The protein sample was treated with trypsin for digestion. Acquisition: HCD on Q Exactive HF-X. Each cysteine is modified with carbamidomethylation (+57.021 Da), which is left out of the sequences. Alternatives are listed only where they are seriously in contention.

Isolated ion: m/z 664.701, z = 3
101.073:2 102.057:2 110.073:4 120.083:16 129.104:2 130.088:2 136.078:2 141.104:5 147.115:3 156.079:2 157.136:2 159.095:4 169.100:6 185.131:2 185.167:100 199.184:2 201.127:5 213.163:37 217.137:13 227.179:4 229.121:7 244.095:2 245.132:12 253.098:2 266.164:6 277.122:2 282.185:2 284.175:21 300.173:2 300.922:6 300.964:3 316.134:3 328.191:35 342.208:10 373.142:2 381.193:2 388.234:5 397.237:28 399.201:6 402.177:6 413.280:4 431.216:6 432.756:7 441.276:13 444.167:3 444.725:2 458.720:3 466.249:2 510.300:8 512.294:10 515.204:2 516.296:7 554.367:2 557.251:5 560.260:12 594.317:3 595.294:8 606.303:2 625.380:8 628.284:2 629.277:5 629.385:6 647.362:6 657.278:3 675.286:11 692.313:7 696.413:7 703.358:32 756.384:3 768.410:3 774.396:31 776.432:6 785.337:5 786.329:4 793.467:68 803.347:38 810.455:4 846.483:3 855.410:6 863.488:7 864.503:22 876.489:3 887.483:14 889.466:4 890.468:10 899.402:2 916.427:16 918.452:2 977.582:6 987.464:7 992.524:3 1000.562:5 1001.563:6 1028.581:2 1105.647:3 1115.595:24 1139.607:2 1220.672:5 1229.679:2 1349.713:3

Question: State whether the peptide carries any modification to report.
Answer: No reportable modification.

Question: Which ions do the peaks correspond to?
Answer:
- y1+ +K, 147.115
- y2+ +H, 284.175
- y3+ +D, 399.201
- y4+ +L, 512.294
- y5+ +I, 625.380
- y6+ +A, 696.413
- y7+ +P, 793.467
- y7++, 397.237
- y8+ +A, 864.503
- y8++, 432.756
- y9+ +I, 977.582
- y10+ +Q, 1105.647
- y11+ +D, 1220.672
- y12+ +E, 1349.713
- y13++ +W, 768.410
- y15++ +PF, 890.468
- b2+ +VI, 213.163
- y1-H2O+, 129.104
- y1-NH3+, 130.088
- y2-H2O+, 266.164
- y3-H2O+, 381.193
- y7-NH3+, 776.432
- y7-H2O++, 388.234
- y8-H2O+, 846.483
- a2+, 185.167
- int. AP-CO, 141.104
- int. IA-CO, 157.136
- int. AP, 169.100
- int. IA, 185.131
- int. IL-CO, 199.184
- int. LD-CO, 201.127
- int. PF-CO, 217.137
- int. IL, 227.179
- int. LD, 229.121
- int. DQ, 244.095
- int. PF, 245.132
- int. DH, 253.098
- int. IAP, 282.185
- int. WE, 316.134
- int. ILD, 342.208
- int. EDQ, 373.142
- int. PFW, 431.216
- int. PAILD, 510.300
- int. PFWE, 560.260
- int. PAILDH, 647.362
- int. PFWED, 675.286
- int. PFWEDQ, 803.347
- immonium Q, 101.073
- immonium E, 102.057
- immonium H, 110.073
- immonium F, 120.083
- immonium W, 159.095

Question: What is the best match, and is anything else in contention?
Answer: {"VIPFWEDQIAPAILDHK": 0.99}
Likely co-fragmented peptide: THNLEPYFESFINNLR/3 at m/z 665.34, with b4+ 466.249, y4+ 516.296, b5+ 595.294, y5+ 629.385, b7+ 855.410, y7+ 863.488, y8+ 992.524